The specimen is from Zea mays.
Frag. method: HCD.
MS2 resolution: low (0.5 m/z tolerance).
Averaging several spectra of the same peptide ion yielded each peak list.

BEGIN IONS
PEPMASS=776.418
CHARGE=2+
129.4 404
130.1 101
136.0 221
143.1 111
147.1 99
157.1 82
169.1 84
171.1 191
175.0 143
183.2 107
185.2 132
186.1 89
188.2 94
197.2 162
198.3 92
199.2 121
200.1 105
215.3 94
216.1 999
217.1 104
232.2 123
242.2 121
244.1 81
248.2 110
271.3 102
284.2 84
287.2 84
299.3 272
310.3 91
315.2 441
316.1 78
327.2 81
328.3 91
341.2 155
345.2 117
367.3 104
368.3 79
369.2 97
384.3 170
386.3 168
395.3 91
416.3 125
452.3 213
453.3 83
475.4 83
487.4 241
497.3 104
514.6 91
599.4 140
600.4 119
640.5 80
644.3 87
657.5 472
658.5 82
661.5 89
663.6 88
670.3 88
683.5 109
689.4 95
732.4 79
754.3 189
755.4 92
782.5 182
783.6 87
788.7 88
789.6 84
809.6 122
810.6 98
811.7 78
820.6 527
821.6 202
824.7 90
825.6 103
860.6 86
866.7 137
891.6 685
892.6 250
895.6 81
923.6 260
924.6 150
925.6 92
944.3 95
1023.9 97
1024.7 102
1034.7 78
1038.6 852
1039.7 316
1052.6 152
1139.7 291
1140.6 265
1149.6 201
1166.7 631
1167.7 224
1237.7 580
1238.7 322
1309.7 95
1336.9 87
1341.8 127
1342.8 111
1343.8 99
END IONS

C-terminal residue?
Arginine, R.

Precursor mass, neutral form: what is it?
The neutral mass is 1550.821 Da, from (m/z − 1.00728) × 2.

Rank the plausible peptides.
TNVAQFAYGLAALGR
Chance of being right: 99%

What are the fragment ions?
b2 216.1 | y10 1038.6 | y9 891.6 | y11 1166.7 | y12 1237.7 | y8 820.6 | y7 657.5 | b3 315.2 | y12 M+1 1238.7 | y10 M+1 1039.7 | y9 M+1 892.6 | y5 487.4 | y11 M+1 1167.7 | imm(Y) 136.0 | y8 M+1 821.6 | y11-NH3 1149.6 | b4 386.3 | y1 175.0 | y4 416.3 | y2 232.2 | b2-NH3 199.2 | y6 600.4 | y3 345.2 | b5-NH3 497.3 | b4-NH3 369.2 | a2 188.2 | y3-NH3 328.3 | b6 661.5 | y13 1336.9 | b6-NH3 644.3 | a3 287.2 | y7 M+1 658.5 | y1-H2O 157.1 | y3-H2O 327.2 | b8 895.6 | b7 732.4

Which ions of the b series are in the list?
b2, b3, b4, b6, b7 and b8.

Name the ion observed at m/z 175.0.
Identity of m/z 175.0: y1 - the last residue (R), charge 1+.